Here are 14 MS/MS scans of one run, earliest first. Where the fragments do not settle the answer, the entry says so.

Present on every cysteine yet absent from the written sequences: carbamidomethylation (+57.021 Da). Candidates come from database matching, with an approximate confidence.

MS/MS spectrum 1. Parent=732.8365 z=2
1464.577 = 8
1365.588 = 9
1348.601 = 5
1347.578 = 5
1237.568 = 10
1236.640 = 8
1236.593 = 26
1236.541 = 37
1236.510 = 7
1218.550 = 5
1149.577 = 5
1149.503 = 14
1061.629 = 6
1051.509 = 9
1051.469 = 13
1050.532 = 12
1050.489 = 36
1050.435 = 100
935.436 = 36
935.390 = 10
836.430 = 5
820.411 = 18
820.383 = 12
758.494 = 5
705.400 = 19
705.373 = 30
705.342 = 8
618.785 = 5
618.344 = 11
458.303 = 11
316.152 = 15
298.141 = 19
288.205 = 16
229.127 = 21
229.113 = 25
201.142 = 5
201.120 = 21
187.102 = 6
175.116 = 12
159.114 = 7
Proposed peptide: VESVDDDSCAVLR [firm]
Identified fragments:
1464.577 = 8 "?"
1365.588 = 9 "y12"
1348.601 = 5 "?"
1347.578 = 5 "y12-H2O"
1237.568 = 10 "?"
1236.640 = 8 "?"
1236.593 = 26 "?"
1236.541 = 37 "y11"
1236.510 = 7 "?"
1218.550 = 5 "y11-H2O"
1149.577 = 5 "?"
1149.503 = 14 "y10"
1061.629 = 6 "?"
1051.509 = 9 "?"
1051.469 = 13 "?"
1050.532 = 12 "?"
1050.489 = 36 "?"
1050.435 = 100 "y9"
935.436 = 36 "y8"
935.390 = 10 "?"
836.430 = 5 "?"
820.411 = 18 "y7"
820.383 = 12 "?"
758.494 = 5 "?"
705.400 = 19 "?"
705.373 = 30 "y6"
705.342 = 8 "?"
618.785 = 5 "y11^2"
618.344 = 11 "y5"
458.303 = 11 "y4"
316.152 = 15 "b3"
298.141 = 19 "b3-H2O"
288.205 = 16 "y2"
229.127 = 21 "?"
229.113 = 25 "?"
201.142 = 5 "?"
201.120 = 21 "a2"
187.102 = 6 "?"
175.116 = 12 "y1"
159.114 = 7 "?"

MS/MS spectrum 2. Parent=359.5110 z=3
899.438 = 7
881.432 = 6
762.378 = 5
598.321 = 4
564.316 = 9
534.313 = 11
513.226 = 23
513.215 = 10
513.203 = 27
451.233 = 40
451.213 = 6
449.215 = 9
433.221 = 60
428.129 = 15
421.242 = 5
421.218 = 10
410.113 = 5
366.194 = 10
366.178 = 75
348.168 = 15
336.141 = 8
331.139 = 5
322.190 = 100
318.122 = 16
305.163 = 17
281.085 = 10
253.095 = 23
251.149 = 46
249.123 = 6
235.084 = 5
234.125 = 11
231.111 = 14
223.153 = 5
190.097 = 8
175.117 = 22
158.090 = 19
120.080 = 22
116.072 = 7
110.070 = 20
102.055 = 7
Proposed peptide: LHDM(+15.99)LEFR [firm]
Identified fragments:
899.438 = 7 "y7-CH4SO"
881.432 = 6 "?"
762.378 = 5 "y6-CH4SO"
598.321 = 4 "?"
564.316 = 9 "y4"
534.313 = 11 "?"
513.226 = 23 "?"
513.215 = 10 "b4"
513.203 = 27 "?"
451.233 = 40 "y3"
451.213 = 6 "?"
449.215 = 9 "b4-CH4SO"
433.221 = 60 "y3-H2O"
428.129 = 15 "?"
421.242 = 5 "?"
421.218 = 10 "?"
410.113 = 5 "?"
366.194 = 10 "?"
366.178 = 75 "b3"
348.168 = 15 "b3-H2O"
336.141 = 8 "?"
331.139 = 5 "?"
322.190 = 100 "y2"
318.122 = 16 "?"
305.163 = 17 "y2-NH3"
281.085 = 10 "?"
253.095 = 23 "HD internal"
251.149 = 46 "b2"
249.123 = 6 "?"
235.084 = 5 "?"
234.125 = 11 "?"
231.111 = 14 "?"
223.153 = 5 "a2"
190.097 = 8 "?"
175.117 = 22 "y1"
158.090 = 19 "y1-NH3"
120.080 = 22 "F immonium"
116.072 = 7 "?"
110.070 = 20 "H immonium"
102.055 = 7 "E immonium"

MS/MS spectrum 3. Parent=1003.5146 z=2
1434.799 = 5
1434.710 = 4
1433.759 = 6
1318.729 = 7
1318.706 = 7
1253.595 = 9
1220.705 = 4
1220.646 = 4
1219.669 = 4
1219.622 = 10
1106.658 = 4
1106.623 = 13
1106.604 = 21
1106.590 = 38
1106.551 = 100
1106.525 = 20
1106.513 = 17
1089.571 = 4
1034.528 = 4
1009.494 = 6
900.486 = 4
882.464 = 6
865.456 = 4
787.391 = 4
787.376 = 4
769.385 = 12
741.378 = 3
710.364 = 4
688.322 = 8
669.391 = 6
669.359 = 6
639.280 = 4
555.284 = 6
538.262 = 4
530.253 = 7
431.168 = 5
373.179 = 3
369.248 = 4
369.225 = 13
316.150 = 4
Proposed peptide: GTVDSLDVIPPQDNSVPPR [good]
Identified fragments:
1434.799 = 5 "?"
1434.710 = 4 "?"
1433.759 = 6 "y13"
1318.729 = 7 "?"
1318.706 = 7 "y12"
1253.595 = 9 "?"
1220.705 = 4 "?"
1220.646 = 4 "?"
1219.669 = 4 "?"
1219.622 = 10 "y11"
1106.658 = 4 "?"
1106.623 = 13 "?"
1106.604 = 21 "?"
1106.590 = 38 "?"
1106.551 = 100 "y10"
1106.525 = 20 "?"
1106.513 = 17 "?"
1089.571 = 4 "?"
1034.528 = 4 "?"
1009.494 = 6 "y9"
900.486 = 4 "?"
882.464 = 6 "b9-H2O"
865.456 = 4 "?"
787.391 = 4 "?"
787.376 = 4 "b8"
769.385 = 12 "b8-H2O"
741.378 = 3 "?"
710.364 = 4 "?"
688.322 = 8 "b7"
669.391 = 6 "?"
669.359 = 6 "y6"
639.280 = 4 "?"
555.284 = 6 "b6-H2O"
538.262 = 4 "?"
530.253 = 7 "?"
431.168 = 5 "?"
373.179 = 3 "b4"
369.248 = 4 "?"
369.225 = 13 "y3"
316.150 = 4 "TVD internal"

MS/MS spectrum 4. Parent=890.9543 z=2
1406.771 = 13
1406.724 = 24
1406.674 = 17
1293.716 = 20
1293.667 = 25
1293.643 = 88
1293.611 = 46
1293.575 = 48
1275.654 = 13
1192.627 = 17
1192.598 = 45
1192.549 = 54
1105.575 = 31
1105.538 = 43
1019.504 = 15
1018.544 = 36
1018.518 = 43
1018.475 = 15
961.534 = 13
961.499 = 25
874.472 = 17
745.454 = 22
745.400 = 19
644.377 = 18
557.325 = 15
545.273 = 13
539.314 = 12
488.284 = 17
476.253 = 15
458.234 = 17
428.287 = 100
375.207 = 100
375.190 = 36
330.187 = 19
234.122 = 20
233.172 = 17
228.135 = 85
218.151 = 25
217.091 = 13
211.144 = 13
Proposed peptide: INFLTSSGSETSEPLAK [firm]
Identified fragments:
1406.771 = 13 "?"
1406.724 = 24 "y14"
1406.674 = 17 "?"
1293.716 = 20 "?"
1293.667 = 25 "?"
1293.643 = 88 "?"
1293.611 = 46 "y13"
1293.575 = 48 "?"
1275.654 = 13 "?"
1192.627 = 17 "?"
1192.598 = 45 "?"
1192.549 = 54 "y12"
1105.575 = 31 "?"
1105.538 = 43 "y11"
1019.504 = 15 "?"
1018.544 = 36 "?"
1018.518 = 43 "y10"
1018.475 = 15 "b10-H2O"
961.534 = 13 "?"
961.499 = 25 "y9"
874.472 = 17 "?"
745.454 = 22 "?"
745.400 = 19 "y7"
644.377 = 18 "?"
557.325 = 15 "y5"
545.273 = 13 "?"
539.314 = 12 "y5-H2O"
488.284 = 17 "b4"
476.253 = 15 "NFLT internal"
458.234 = 17 "?"
428.287 = 100 "y4"
375.207 = 100 "b3"
375.190 = 36 "?"
330.187 = 19 "?"
234.122 = 20 "?"
233.172 = 17 "?"
228.135 = 85 "b2"
218.151 = 25 "y2"
217.091 = 13 "?"
211.144 = 13 "PL internal"

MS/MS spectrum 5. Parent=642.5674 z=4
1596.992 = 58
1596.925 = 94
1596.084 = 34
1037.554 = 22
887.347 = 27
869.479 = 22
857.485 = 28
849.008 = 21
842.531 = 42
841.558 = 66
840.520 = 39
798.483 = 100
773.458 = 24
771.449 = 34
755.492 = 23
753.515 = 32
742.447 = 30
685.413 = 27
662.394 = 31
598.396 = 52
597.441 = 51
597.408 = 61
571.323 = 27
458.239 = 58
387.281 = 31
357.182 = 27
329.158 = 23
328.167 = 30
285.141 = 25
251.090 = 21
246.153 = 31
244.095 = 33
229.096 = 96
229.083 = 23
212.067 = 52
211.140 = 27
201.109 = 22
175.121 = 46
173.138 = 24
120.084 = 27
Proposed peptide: NENEIINAVSNHSAQM(+15.99)DLLPDAR [tentative]
Identified fragments:
1596.992 = 58 "?"
1596.925 = 94 "?"
1596.084 = 34 "?"
1037.554 = 22 "?"
887.347 = 27 "?"
869.479 = 22 "?"
857.485 = 28 "?"
849.008 = 21 "?"
842.531 = 42 "?"
841.558 = 66 "?"
840.520 = 39 "?"
798.483 = 100 "?"
773.458 = 24 "?"
771.449 = 34 "?"
755.492 = 23 "?"
753.515 = 32 "?"
742.447 = 30 "?"
685.413 = 27 "?"
662.394 = 31 "?"
598.396 = 52 "?"
597.441 = 51 "?"
597.408 = 61 "?"
571.323 = 27 "y5"
458.239 = 58 "y4"
387.281 = 31 "?"
357.182 = 27 "?"
329.158 = 23 "?"
328.167 = 30 "?"
285.141 = 25 "?"
251.090 = 21 "?"
246.153 = 31 "y2"
244.095 = 33 "b2"
229.096 = 96 "?"
229.083 = 23 "?"
212.067 = 52 "?"
211.140 = 27 "?"
201.109 = 22 "?"
175.121 = 46 "y1"
173.138 = 24 "?"
120.084 = 27 "?"

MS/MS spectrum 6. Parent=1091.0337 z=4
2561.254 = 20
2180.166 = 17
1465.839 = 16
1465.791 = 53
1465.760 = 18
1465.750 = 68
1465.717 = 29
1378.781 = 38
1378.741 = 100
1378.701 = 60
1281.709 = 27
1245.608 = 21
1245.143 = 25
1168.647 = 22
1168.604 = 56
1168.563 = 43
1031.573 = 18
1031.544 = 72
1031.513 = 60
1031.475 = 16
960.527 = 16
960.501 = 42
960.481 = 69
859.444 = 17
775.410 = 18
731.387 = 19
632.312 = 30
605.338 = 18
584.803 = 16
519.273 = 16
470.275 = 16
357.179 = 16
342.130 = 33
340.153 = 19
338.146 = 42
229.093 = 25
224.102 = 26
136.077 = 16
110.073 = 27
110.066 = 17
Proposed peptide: KNNIYAANENGTM(+15.99)IHLAPEDYTGFTISPIHATQVNNQTR isolated at M+1 [tentative] or KDNIYAANENGTM(+15.99)IHLAPEDYTGFTISPIHATQVNNQTR [speculative]
The fragments do not clearly separate these candidates.
Identified fragments for the leading candidate:
2561.254 = 20 "?"
2180.166 = 17 "?"
1465.839 = 16 "?"
1465.791 = 53 "?"
1465.760 = 18 "?"
1465.750 = 68 "y13"
1465.717 = 29 "?"
1378.781 = 38 "?"
1378.741 = 100 "?"
1378.701 = 60 "y12"
1281.709 = 27 "?"
1245.608 = 21 "?"
1245.143 = 25 "?"
1168.647 = 22 "?"
1168.604 = 56 "?"
1168.563 = 43 "y10"
1031.573 = 18 "?"
1031.544 = 72 "?"
1031.513 = 60 "y9"
1031.475 = 16 "?"
960.527 = 16 "?"
960.501 = 42 "?"
960.481 = 69 "y8"
859.444 = 17 "y7"
775.410 = 18 "b7"
731.387 = 19 "y6"
632.312 = 30 "y5"
605.338 = 18 "?"
584.803 = 16 "y10^2"
519.273 = 16 "?"
470.275 = 16 "b4"
357.179 = 16 "?"
342.130 = 33 "PED internal"
340.153 = 19 "?"
338.146 = 42 "?"
229.093 = 25 "?"
224.102 = 26 "?"
136.077 = 16 "Y immonium"
110.073 = 27 "H immonium"
110.066 = 17 "?"

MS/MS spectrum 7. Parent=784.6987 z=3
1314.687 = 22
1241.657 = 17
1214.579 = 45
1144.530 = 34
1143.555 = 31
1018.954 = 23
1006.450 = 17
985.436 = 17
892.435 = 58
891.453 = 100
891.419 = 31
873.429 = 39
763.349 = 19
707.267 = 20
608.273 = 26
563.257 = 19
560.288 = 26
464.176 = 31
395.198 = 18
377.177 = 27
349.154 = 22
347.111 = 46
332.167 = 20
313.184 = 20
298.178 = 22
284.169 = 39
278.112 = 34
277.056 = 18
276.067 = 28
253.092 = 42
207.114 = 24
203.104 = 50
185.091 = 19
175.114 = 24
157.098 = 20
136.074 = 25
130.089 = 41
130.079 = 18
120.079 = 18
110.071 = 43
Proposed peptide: TTICDAYNVVAHDPFSFEHK isolated at M+1 [good] or TTNCDAYNVVAHDPFSFEHK [speculative]
The fragments do not clearly separate these candidates.
Identified fragments for the leading candidate:
1314.687 = 22 "?"
1241.657 = 17 "?"
1214.579 = 45 "y10"
1144.530 = 34 "?"
1143.555 = 31 "?"
1018.954 = 23 "?"
1006.450 = 17 "y8"
985.436 = 17 "?"
892.435 = 58 "?"
891.453 = 100 "?"
891.419 = 31 "y7"
873.429 = 39 "y7-H2O"
763.349 = 19 "?"
707.267 = 20 "?"
608.273 = 26 "PFSFE internal"
563.257 = 19 "y9-H2O^2"
560.288 = 26 "y4"
464.176 = 31 "?"
395.198 = 18 "y3-H2O"
377.177 = 27 "?"
349.154 = 22 "AYN internal"
347.111 = 46 "?"
332.167 = 20 "?"
313.184 = 20 "?"
298.178 = 22 "b3-H2O"
284.169 = 39 "y2"
278.112 = 34 "?"
277.056 = 18 "?"
276.067 = 28 "?"
253.092 = 42 "?"
207.114 = 24 "y3^2"
203.104 = 50 "b2"
185.091 = 19 "b2-H2O"
175.114 = 24 "?"
157.098 = 20 "?"
136.074 = 25 "Y immonium"
130.089 = 41 "y1-NH3"
130.079 = 18 "?"
120.079 = 18 "F immonium"
110.071 = 43 "H immonium"

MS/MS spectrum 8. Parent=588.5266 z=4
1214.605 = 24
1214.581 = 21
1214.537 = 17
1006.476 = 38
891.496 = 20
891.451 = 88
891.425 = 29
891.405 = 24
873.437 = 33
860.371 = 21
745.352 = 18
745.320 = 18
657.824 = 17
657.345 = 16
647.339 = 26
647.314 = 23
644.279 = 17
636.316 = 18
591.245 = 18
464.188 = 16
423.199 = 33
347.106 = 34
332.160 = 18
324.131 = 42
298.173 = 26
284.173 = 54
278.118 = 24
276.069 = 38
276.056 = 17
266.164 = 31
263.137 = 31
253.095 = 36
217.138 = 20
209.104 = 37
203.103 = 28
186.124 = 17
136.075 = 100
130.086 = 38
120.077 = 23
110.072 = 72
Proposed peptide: TTICDAYNVVAHDPFSFEHK [good]
Identified fragments:
1214.605 = 24 "?"
1214.581 = 21 "y10"
1214.537 = 17 "?"
1006.476 = 38 "y8"
891.496 = 20 "?"
891.451 = 88 "?"
891.425 = 29 "y7"
891.405 = 24 "?"
873.437 = 33 "y7-H2O"
860.371 = 21 "?"
745.352 = 18 "?"
745.320 = 18 "?"
657.824 = 17 "?"
657.345 = 16 "?"
647.339 = 26 "?"
647.314 = 23 "y5"
644.279 = 17 "b6-H2O"
636.316 = 18 "?"
591.245 = 18 "b5"
464.188 = 16 "?"
423.199 = 33 "VAHD internal"
347.106 = 34 "?"
332.160 = 18 "PFS internal"
324.131 = 42 "AHD internal"
298.173 = 26 "b3-H2O"
284.173 = 54 "y2"
278.118 = 24 "?"
276.069 = 38 "?"
276.056 = 17 "?"
266.164 = 31 "y2-H2O"
263.137 = 31 "?"
253.095 = 36 "HD internal"
217.138 = 20 "?"
209.104 = 37 "AH internal"
203.103 = 28 "b2"
186.124 = 17 "?"
136.075 = 100 "Y immonium"
130.086 = 38 "y1-NH3"
120.077 = 23 "?"
110.072 = 72 "H immonium"

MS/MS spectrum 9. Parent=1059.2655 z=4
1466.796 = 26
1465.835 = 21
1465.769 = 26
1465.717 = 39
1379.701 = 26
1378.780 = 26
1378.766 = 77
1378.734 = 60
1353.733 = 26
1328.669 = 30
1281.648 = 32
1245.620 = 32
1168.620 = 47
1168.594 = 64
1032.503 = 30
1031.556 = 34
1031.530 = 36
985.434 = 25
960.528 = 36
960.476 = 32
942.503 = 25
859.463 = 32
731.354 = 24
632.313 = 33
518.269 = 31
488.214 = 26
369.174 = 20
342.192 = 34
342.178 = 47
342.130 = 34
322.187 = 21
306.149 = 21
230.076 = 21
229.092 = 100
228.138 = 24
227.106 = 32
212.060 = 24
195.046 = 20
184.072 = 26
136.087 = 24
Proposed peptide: NNIYAVHENGTM(+15.99)IHLAPEDNTGFTISPIHATQVNNQTR [good]
Identified fragments:
1466.796 = 26 "?"
1465.835 = 21 "?"
1465.769 = 26 "y13"
1465.717 = 39 "?"
1379.701 = 26 "?"
1378.780 = 26 "?"
1378.766 = 77 "?"
1378.734 = 60 "y12"
1353.733 = 26 "?"
1328.669 = 30 "?"
1281.648 = 32 "y11"
1245.620 = 32 "?"
1168.620 = 47 "?"
1168.594 = 64 "y10"
1032.503 = 30 "?"
1031.556 = 34 "?"
1031.530 = 36 "y9"
985.434 = 25 "?"
960.528 = 36 "?"
960.476 = 32 "y8"
942.503 = 25 "y17^2"
859.463 = 32 "?"
731.354 = 24 "?"
632.313 = 33 "y5"
518.269 = 31 "y4"
488.214 = 26 "b4-NH3"
369.174 = 20 "?"
342.192 = 34 "?"
342.178 = 47 "b3"
342.130 = 34 "PED internal"
322.187 = 21 "HLA internal"
306.149 = 21 "?"
230.076 = 21 "?"
229.092 = 100 "b2"
228.138 = 24 "?"
227.106 = 32 "?"
212.060 = 24 "?"
195.046 = 20 "?"
184.072 = 26 "?"
136.087 = 24 "?"

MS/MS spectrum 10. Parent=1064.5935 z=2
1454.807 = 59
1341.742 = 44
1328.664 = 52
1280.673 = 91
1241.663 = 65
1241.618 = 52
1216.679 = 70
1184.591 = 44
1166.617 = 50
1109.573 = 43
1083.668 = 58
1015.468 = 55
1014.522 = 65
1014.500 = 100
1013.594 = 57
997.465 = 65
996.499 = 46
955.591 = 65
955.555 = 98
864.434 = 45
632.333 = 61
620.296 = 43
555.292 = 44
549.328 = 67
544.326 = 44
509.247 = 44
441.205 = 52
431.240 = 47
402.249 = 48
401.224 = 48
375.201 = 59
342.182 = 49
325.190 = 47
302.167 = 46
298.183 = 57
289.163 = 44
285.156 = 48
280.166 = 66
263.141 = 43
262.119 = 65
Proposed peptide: LGNLEFIEEKPLLGEALSR [tentative] or LGNLEFIEEKPLIGEALSR [speculative]
The I/L forms fit the peaks equally well.
Identified fragments for the leading candidate:
1454.807 = 59 "y13"
1341.742 = 44 "y12"
1328.664 = 52 "?"
1280.673 = 91 "?"
1241.663 = 65 "?"
1241.618 = 52 "?"
1216.679 = 70 "?"
1184.591 = 44 "?"
1166.617 = 50 "?"
1109.573 = 43 "?"
1083.668 = 58 "y10"
1015.468 = 55 "?"
1014.522 = 65 "?"
1014.500 = 100 "?"
1013.594 = 57 "?"
997.465 = 65 "?"
996.499 = 46 "?"
955.591 = 65 "?"
955.555 = 98 "y9"
864.434 = 45 "?"
632.333 = 61 "y6"
620.296 = 43 "?"
555.292 = 44 "?"
549.328 = 67 "?"
544.326 = 44 "?"
509.247 = 44 "?"
441.205 = 52 "?"
431.240 = 47 "?"
402.249 = 48 "?"
401.224 = 48 "?"
375.201 = 59 "?"
342.182 = 49 "?"
325.190 = 47 "?"
302.167 = 46 "?"
298.183 = 57 "?"
289.163 = 44 "?"
285.156 = 48 "b3"
280.166 = 66 "?"
263.141 = 43 "?"
262.119 = 65 "?"

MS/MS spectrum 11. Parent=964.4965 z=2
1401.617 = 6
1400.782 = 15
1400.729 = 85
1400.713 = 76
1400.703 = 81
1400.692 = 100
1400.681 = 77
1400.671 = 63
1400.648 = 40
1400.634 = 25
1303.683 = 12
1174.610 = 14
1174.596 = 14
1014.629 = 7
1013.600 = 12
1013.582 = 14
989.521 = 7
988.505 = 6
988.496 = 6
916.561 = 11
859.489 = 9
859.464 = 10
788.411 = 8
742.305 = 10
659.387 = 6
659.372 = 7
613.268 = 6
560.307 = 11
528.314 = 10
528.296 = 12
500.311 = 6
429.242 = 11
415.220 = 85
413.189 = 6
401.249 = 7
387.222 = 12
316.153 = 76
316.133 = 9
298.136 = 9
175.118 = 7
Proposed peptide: SDLVIPEWEAEVSQAVR [firm]
Identified fragments:
1401.617 = 6 "?"
1400.782 = 15 "?"
1400.729 = 85 "?"
1400.713 = 76 "?"
1400.703 = 81 "?"
1400.692 = 100 "?"
1400.681 = 77 "y12"
1400.671 = 63 "?"
1400.648 = 40 "?"
1400.634 = 25 "?"
1303.683 = 12 "?"
1174.610 = 14 "?"
1174.596 = 14 "y10"
1014.629 = 7 "?"
1013.600 = 12 "?"
1013.582 = 14 "?"
989.521 = 7 "?"
988.505 = 6 "y9"
988.496 = 6 "?"
916.561 = 11 "?"
859.489 = 9 "?"
859.464 = 10 "y8"
788.411 = 8 "y7"
742.305 = 10 "PEWEAE internal"
659.387 = 6 "y6"
659.372 = 7 "?"
613.268 = 6 "?"
560.307 = 11 "y5"
528.314 = 10 "?"
528.296 = 12 "b5"
500.311 = 6 "a5"
429.242 = 11 "?"
415.220 = 85 "b4"
413.189 = 6 "?"
401.249 = 7 "?"
387.222 = 12 "a4"
316.153 = 76 "b3"
316.133 = 9 "?"
298.136 = 9 "b3-H2O"
175.118 = 7 "y1"

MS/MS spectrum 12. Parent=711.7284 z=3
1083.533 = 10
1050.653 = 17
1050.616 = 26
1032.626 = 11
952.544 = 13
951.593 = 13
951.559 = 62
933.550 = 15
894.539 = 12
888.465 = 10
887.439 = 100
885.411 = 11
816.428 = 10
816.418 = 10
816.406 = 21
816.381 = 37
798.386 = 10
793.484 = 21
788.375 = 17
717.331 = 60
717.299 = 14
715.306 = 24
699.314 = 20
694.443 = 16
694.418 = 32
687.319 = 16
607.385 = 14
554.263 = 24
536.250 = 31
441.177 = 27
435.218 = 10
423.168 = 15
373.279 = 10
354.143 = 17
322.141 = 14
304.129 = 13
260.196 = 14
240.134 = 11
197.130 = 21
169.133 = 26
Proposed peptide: TDHSLYVAPVVGTVSSFLLK [firm]
Identified fragments:
1083.533 = 10 "b10"
1050.653 = 17 "?"
1050.616 = 26 "y10"
1032.626 = 11 "y10-H2O"
952.544 = 13 "?"
951.593 = 13 "?"
951.559 = 62 "y9"
933.550 = 15 "y9-H2O"
894.539 = 12 "y8"
888.465 = 10 "?"
887.439 = 100 "b8"
885.411 = 11 "?"
816.428 = 10 "?"
816.418 = 10 "?"
816.406 = 21 "?"
816.381 = 37 "b7"
798.386 = 10 "b7-H2O"
793.484 = 21 "y7"
788.375 = 17 "?"
717.331 = 60 "b6"
717.299 = 14 "?"
715.306 = 24 "?"
699.314 = 20 "b6-H2O"
694.443 = 16 "?"
694.418 = 32 "y6"
687.319 = 16 "?"
607.385 = 14 "y5"
554.263 = 24 "b5"
536.250 = 31 "b5-H2O"
441.177 = 27 "b4"
435.218 = 10 "b8-H2O^2"
423.168 = 15 "b4-H2O"
373.279 = 10 "y3"
354.143 = 17 "b3"
322.141 = 14 "SSF internal"
304.129 = 13 "SSF-H2O internal"
260.196 = 14 "y2"
240.134 = 11 "?"
197.130 = 21 "PV internal"
169.133 = 26 "PV-CO internal"

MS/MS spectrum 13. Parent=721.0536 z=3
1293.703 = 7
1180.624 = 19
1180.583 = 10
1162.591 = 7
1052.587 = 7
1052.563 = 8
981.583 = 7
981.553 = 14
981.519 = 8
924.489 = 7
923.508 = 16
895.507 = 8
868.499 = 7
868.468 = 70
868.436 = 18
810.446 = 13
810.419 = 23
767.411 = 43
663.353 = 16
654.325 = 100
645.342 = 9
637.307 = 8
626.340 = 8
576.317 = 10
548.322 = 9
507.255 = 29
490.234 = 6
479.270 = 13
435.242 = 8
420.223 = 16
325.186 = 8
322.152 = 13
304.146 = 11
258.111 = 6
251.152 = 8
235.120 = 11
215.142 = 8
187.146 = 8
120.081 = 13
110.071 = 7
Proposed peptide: SPHLLDFLEQLTIFSASSR [firm]
Identified fragments:
1293.703 = 7 "b11"
1180.624 = 19 "b10"
1180.583 = 10 "?"
1162.591 = 7 "b10-H2O"
1052.587 = 7 "?"
1052.563 = 8 "b9"
981.583 = 7 "?"
981.553 = 14 "y9"
981.519 = 8 "?"
924.489 = 7 "?"
923.508 = 16 "b8"
895.507 = 8 "a8"
868.499 = 7 "?"
868.468 = 70 "y8"
868.436 = 18 "?"
810.446 = 13 "?"
810.419 = 23 "b7"
767.411 = 43 "y7"
663.353 = 16 "b6"
654.325 = 100 "y6"
645.342 = 9 "b6-H2O"
637.307 = 8 "y6-NH3"
626.340 = 8 "?"
576.317 = 10 "PHLLD internal"
548.322 = 9 "b5"
507.255 = 29 "y5"
490.234 = 6 "y5-NH3"
479.270 = 13 "?"
435.242 = 8 "b4"
420.223 = 16 "y4"
325.186 = 8 "?"
322.152 = 13 "b3"
304.146 = 11 "b3-H2O"
258.111 = 6 "EQ internal"
251.152 = 8 "HL internal"
235.120 = 11 "PH internal"
215.142 = 8 "LT internal"
187.146 = 8 "LT-CO internal"
120.081 = 13 "F immonium"
110.071 = 7 "H immonium"

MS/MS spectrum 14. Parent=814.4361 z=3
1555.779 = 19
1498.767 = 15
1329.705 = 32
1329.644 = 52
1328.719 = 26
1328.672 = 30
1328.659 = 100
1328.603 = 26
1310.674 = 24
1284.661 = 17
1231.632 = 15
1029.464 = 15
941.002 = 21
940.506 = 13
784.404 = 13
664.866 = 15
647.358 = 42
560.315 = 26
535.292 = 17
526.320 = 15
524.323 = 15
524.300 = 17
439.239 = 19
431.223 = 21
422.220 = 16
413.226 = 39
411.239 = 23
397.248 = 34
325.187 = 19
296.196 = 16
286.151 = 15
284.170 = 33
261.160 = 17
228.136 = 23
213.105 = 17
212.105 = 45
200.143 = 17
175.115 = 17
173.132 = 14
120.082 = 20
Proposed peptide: LSITFPNIGGLPGSTTTHSLNSAR [good]
Identified fragments:
1555.779 = 19 "y16"
1498.767 = 15 "y15"
1329.705 = 32 "?"
1329.644 = 52 "?"
1328.719 = 26 "?"
1328.672 = 30 "?"
1328.659 = 100 "y13"
1328.603 = 26 "?"
1310.674 = 24 "?"
1284.661 = 17 "?"
1231.632 = 15 "?"
1029.464 = 15 "?"
941.002 = 21 "?"
940.506 = 13 "?"
784.404 = 13 "y7"
664.866 = 15 "?"
647.358 = 42 "y6"
560.315 = 26 "y5"
535.292 = 17 "?"
526.320 = 15 "?"
524.323 = 15 "?"
524.300 = 17 "?"
439.239 = 19 "?"
431.223 = 21 "?"
422.220 = 16 "?"
413.226 = 39 "?"
411.239 = 23 "?"
397.248 = 34 "b4-H2O"
325.187 = 19 "PNI internal"
296.196 = 16 "b3-H2O"
286.151 = 15 "?"
284.170 = 33 "?"
261.160 = 17 "?"
228.136 = 23 "IGG internal"
213.105 = 17 "?"
212.105 = 45 "?"
200.143 = 17 "?"
175.115 = 17 "?"
173.132 = 14 "?"
120.082 = 20 "F immonium"

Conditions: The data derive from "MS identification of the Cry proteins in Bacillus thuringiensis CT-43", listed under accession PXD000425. Species: Bacillus thuringiensis. The digest was prepared with trypsin.